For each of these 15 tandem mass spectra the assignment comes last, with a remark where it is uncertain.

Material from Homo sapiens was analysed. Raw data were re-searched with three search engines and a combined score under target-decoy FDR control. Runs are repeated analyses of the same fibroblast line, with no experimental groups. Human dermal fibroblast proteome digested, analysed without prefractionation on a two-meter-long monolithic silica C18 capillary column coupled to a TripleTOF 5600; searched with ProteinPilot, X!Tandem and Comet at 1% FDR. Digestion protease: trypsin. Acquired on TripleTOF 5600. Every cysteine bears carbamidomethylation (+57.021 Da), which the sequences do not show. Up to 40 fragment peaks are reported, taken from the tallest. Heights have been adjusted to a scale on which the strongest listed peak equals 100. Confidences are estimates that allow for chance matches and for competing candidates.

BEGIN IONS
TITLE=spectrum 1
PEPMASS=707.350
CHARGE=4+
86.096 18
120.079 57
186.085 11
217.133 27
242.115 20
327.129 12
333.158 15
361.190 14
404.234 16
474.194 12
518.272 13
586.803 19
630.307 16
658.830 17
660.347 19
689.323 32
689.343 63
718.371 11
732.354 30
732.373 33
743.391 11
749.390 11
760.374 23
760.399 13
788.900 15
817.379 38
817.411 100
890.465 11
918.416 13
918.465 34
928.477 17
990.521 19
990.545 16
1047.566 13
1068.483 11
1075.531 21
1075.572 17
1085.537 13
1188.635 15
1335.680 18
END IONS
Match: SGPFGQLFRPDNFIFGQTGAGNNWAK, 90%
Ions assigned: 404.234 -> y3, 518.272 -> y4, 689.343 -> y6, 760.374 -> y7, 817.411 -> y8, 918.465 -> y9, 242.115 -> b3, 990.521 -> b9, 658.830 -> b12^2, 732.354 -> b13^2, 788.900 -> b14^2, 1085.537 -> y11-H2O, 817.379 -> b8-NH3, 333.158 -> internal-FGQ, 86.096 -> L/I immonium, 120.079 -> F immonium

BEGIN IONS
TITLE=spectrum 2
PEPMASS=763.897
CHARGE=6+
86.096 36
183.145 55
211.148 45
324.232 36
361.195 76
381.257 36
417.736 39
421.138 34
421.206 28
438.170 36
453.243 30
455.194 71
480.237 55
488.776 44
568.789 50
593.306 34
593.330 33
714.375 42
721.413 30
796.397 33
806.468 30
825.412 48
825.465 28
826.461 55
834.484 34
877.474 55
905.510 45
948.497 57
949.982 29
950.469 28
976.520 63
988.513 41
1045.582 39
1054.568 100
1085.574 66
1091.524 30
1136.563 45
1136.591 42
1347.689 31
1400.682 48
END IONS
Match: ERGHLQIAACPNQDPLQGTTGLIPLLGIDVWEHAYYLQYK, 90%
Ions assigned: 714.375 -> y5, 948.497 -> y7, 1400.682 -> y10, 1054.568 -> y17^2, 480.237 -> b4, 593.306 -> b5, 361.195 -> b6^2, 417.736 -> b7^2, 905.510 -> b8, 453.243 -> b8^2, 976.520 -> b9, 488.776 -> b9^2, 1136.563 -> b10, 568.789 -> b10^2, 1347.689 -> b12, 421.206 -> y3-NH3, 324.232 -> internal-LIP, 455.194 -> internal-PNQD, 86.096 -> L/I immonium

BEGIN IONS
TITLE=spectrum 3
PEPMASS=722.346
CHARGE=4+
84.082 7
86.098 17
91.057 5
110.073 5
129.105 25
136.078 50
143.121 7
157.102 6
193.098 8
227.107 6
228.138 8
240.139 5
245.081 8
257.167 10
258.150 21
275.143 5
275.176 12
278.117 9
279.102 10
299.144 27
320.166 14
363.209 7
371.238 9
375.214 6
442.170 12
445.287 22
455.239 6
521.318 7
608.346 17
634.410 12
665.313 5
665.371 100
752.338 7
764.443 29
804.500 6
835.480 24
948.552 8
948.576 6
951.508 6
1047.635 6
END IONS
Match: GVYYDESCNSDNLNHAVLAVGYGIQK, 90%
Ions assigned: 275.176 -> y2, 445.287 -> y4, 608.346 -> y5, 665.371 -> y6, 764.443 -> y7, 835.480 -> y8, 1047.635 -> y10, 157.102 -> b2, 320.166 -> b3, 258.150 -> y2-NH3, 371.238 -> y3-NH3, 129.105 -> a2, 228.138 -> internal-NL, 245.081 -> internal-DE, 278.117 -> internal-GYG, 279.102 -> internal-YD, 442.170 -> internal-YYD, 84.082 -> K-NH3 immonium, 86.098 -> L/I immonium, 110.073 -> H immonium, 136.078 -> Y immonium

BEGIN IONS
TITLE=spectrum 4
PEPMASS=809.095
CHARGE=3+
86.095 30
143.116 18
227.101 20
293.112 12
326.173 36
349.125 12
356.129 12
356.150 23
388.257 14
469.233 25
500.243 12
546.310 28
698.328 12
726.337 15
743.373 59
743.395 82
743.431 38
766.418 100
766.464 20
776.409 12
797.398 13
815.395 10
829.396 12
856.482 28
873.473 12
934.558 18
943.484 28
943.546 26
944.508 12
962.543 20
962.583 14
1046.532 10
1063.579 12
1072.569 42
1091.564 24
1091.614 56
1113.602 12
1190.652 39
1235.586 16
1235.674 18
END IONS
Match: RLGPGGLDPVEVYESLPEELQK, 90%
Ions assigned: 388.257 -> y3, 743.395 -> y6, 856.482 -> y7, 1072.569 -> y9, 766.418 -> b8, 962.543 -> b10, 1190.652 -> b12, 326.173 -> internal-LDP, 469.233 -> internal-LPEE, 86.095 -> L/I immonium

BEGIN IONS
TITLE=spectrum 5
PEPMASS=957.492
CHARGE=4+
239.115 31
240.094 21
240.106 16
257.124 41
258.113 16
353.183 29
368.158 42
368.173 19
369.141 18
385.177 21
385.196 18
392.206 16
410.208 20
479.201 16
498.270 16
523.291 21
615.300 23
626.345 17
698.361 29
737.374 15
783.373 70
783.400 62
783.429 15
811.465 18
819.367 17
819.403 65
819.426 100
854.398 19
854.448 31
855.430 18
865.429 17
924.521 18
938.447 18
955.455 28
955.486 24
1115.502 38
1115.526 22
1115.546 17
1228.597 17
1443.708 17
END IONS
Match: AQQEQLLLQKQLQQQQQQPPSQLCTAPASSHER, 60%
Ions assigned: 615.300 -> y5, 783.373 -> y7, 854.398 -> y8, 955.455 -> y9, 1115.502 -> y10, 1228.597 -> y11, 819.403 -> y15^2, 698.361 -> b6, 924.521 -> b8, 938.447 -> y9-NH3, 1443.708 -> y25-NH3^2, 410.208 -> internal-QPPS, 498.270 -> internal-QLQQ, 523.291 -> internal-PPSQL

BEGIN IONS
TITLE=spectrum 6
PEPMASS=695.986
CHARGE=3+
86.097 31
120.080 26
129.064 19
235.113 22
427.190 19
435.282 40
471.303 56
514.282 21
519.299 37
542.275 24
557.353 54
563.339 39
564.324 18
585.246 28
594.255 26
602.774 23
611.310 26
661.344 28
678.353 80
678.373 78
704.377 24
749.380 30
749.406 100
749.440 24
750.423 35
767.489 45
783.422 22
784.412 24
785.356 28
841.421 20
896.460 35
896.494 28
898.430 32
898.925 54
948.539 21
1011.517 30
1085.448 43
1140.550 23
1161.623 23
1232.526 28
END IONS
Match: [Acetyl]-GQNDLM[Oxidation]GTAEDFADQFLR, 90%
Ions assigned: 435.282 -> y3, 563.339 -> y4, 678.373 -> y5, 749.406 -> y6, 1140.550 -> y9, 661.344 -> y5-NH3, 86.097 -> L/I immonium

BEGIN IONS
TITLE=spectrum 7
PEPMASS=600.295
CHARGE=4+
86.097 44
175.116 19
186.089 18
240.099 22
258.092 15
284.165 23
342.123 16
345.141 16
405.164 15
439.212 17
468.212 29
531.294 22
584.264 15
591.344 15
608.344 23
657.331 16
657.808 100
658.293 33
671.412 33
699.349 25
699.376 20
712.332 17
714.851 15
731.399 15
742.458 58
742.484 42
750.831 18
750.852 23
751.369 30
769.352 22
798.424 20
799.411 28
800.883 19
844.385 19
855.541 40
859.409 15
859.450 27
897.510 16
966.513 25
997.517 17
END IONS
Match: GQIPPLVTTDCMIQDQGNASPR, 45%; else KPVVDCVVSVPCFYTDAERR isolated at M+1, 25%
More than one sequence is compatible with the scan.
Ions assigned under the best match: 175.116 -> y1, 844.385 -> y8, 186.089 -> b2, 712.332 -> y7-NH3, 86.097 -> L/I immonium

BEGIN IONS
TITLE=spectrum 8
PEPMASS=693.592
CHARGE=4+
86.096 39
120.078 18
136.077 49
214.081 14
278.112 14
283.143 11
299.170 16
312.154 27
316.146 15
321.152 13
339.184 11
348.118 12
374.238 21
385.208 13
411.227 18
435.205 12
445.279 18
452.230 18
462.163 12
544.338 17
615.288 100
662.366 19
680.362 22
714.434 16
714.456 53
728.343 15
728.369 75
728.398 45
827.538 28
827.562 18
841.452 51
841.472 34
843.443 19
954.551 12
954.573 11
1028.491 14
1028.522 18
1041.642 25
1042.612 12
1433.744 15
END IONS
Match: VPVDPATYGQFYGGDSYIILYNYR, 90%
Ions assigned: 452.230 -> y3, 615.288 -> y4, 728.369 -> y5, 841.452 -> y6, 954.551 -> y7, 411.227 -> b4, 680.362 -> b7, 1028.491 -> b10, 321.152 -> y2-NH3, 435.205 -> y3-NH3, 278.112 -> internal-YN, 312.154 -> internal-PVD, 86.096 -> L/I immonium, 120.078 -> F immonium, 136.077 -> Y immonium

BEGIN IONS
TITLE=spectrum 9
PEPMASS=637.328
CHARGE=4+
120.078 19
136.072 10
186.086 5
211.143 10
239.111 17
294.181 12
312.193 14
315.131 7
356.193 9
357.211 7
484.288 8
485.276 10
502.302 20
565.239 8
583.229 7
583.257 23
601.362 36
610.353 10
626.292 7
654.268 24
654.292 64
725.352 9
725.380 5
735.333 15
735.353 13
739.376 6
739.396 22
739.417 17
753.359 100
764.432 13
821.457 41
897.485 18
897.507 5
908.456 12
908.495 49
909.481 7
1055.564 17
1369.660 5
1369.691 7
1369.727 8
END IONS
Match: THTQDAVPLTLGQEFSGYVQQVK, 99%
Ions assigned: 502.302 -> y4, 601.362 -> y5, 764.432 -> y6, 821.457 -> y7, 908.495 -> y8, 1055.564 -> y9, 1369.660 -> y12, 897.485 -> y16^2, 239.111 -> b2, 583.257 -> b5, 654.292 -> b6, 753.359 -> b7, 357.211 -> y3-NH3, 485.276 -> y4-NH3, 565.239 -> b5-H2O, 735.333 -> b7-H2O, 626.292 -> a6, 294.181 -> internal-PLT-H2O, 312.193 -> internal-PLT, 315.131 -> internal-QDA, 120.078 -> F immonium

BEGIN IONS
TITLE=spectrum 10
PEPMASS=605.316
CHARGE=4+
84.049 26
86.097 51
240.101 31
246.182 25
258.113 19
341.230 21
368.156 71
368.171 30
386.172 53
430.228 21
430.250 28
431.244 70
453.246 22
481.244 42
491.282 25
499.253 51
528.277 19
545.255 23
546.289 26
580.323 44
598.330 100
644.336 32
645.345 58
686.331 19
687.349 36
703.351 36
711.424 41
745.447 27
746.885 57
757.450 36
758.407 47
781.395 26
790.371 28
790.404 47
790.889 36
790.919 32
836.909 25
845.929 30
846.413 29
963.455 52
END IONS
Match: EQQIVIQSSGGLSKDDIENMVK, 90%
Ions assigned: 246.182 -> y2, 963.455 -> y8, 546.289 -> y9^2, 703.351 -> y13^2, 746.885 -> y14^2, 790.371 -> y15^2, 258.113 -> b2, 386.172 -> b3, 499.253 -> b4, 598.330 -> b5, 781.395 -> y15-H2O^2, 240.101 -> b2-H2O, 368.156 -> b3-H2O, 481.244 -> b4-H2O, 580.323 -> b5-H2O, 86.097 -> L/I immonium

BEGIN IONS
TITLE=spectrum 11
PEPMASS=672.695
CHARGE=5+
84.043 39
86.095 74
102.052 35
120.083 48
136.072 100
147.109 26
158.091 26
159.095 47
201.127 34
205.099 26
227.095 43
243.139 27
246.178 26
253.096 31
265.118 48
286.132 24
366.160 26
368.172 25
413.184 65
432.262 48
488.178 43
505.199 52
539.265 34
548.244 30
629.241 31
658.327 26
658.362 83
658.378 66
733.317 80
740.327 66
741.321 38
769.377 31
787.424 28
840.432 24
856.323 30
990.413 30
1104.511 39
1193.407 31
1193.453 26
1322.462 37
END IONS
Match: NADGFIDLEEYIGDMYSHDGNTDEPEWVK, 60%
Ions assigned: 246.178 -> y2, 432.262 -> y3, 658.362 -> y5, 990.413 -> y17^2, 505.199 -> b5, 733.317 -> b7, 769.377 -> y6-H2O, 488.178 -> b5-NH3, 158.091 -> a2, 413.184 -> internal-PEW, 84.043 -> E-H2O immonium, 86.095 -> L/I immonium, 120.083 -> F immonium

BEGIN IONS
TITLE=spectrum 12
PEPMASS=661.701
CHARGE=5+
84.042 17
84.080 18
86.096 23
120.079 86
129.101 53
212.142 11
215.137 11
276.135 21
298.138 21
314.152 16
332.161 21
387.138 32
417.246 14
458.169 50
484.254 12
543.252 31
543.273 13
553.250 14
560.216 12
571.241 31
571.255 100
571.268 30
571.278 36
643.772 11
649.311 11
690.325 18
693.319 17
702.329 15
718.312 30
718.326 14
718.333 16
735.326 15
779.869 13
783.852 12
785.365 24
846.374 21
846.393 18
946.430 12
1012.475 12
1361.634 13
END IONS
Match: CPEALFQPCFLGMESCGIHETTFNSIMK, 60%
Ions assigned: 387.138 -> b3, 458.169 -> b4, 571.255 -> b5, 718.326 -> b6, 846.374 -> b7, 129.101 -> y1-H2O, 553.250 -> b5-H2O, 690.325 -> a6, 298.138 -> internal-PEA, 84.080 -> K-NH3 immonium, 86.096 -> L/I immonium, 120.079 -> F immonium

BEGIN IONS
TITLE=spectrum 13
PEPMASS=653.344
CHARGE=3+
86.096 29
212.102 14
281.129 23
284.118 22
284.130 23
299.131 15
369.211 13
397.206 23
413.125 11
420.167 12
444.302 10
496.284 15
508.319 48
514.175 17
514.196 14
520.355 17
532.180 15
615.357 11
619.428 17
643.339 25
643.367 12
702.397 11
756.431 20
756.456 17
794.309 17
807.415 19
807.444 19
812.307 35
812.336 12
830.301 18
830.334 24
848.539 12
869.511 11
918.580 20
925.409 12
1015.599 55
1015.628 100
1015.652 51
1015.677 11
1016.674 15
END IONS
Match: EGDETPNSIPADIVFIIK, 90%
Ions assigned: 520.355 -> y4, 619.428 -> y5, 918.580 -> y8, 1015.628 -> y9, 508.319 -> y9^2, 532.180 -> b5, 830.334 -> b8, 413.125 -> b4-H2O, 514.175 -> b5-H2O, 812.307 -> b8-H2O, 925.409 -> b9-H2O, 496.284 -> internal-PADIV, 86.096 -> L/I immonium

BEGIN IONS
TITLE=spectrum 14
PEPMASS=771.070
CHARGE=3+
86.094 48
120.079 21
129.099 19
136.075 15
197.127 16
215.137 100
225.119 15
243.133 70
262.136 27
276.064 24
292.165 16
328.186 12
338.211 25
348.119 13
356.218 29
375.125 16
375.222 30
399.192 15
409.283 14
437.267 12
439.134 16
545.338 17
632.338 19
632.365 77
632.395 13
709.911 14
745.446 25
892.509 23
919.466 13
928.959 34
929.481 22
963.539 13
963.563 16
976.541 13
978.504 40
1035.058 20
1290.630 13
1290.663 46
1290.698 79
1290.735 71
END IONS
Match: ELLVDCYKPTEAFISGLLDK, 99%
Ions assigned: 262.136 -> y2, 375.222 -> y3, 545.338 -> y5, 632.365 -> y6, 745.446 -> y7, 892.509 -> y8, 963.563 -> y9, 1290.698 -> y12, 709.911 -> y13^2, 928.959 -> y16^2, 978.504 -> y17^2, 243.133 -> b2, 356.218 -> b3, 225.119 -> b2-H2O, 338.211 -> b3-H2O, 437.267 -> b4-H2O, 215.137 -> a2, 276.064 -> internal-DC, 292.165 -> internal-YK, 328.186 -> internal-LVD, 86.094 -> L/I immonium, 120.079 -> F immonium, 136.075 -> Y immonium

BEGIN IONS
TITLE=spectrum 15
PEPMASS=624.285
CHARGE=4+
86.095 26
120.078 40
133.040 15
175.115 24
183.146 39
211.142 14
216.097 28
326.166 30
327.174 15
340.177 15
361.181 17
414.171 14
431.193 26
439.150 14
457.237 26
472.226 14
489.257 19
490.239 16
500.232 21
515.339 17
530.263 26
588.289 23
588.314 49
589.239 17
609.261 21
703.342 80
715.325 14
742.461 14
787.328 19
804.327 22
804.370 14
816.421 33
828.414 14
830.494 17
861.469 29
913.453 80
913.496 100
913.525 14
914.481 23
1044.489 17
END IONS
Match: TNTNVNCPIECFMPLDVQADR, 90%
Ions assigned: 361.181 -> y3, 588.314 -> y5, 703.342 -> y6, 816.421 -> y7, 457.237 -> y8^2, 216.097 -> b2, 431.193 -> b4, 530.263 -> b5, 804.327 -> b7, 439.150 -> internal-CFM, 489.257 -> internal-FMPL, 86.095 -> L/I immonium, 120.078 -> F immonium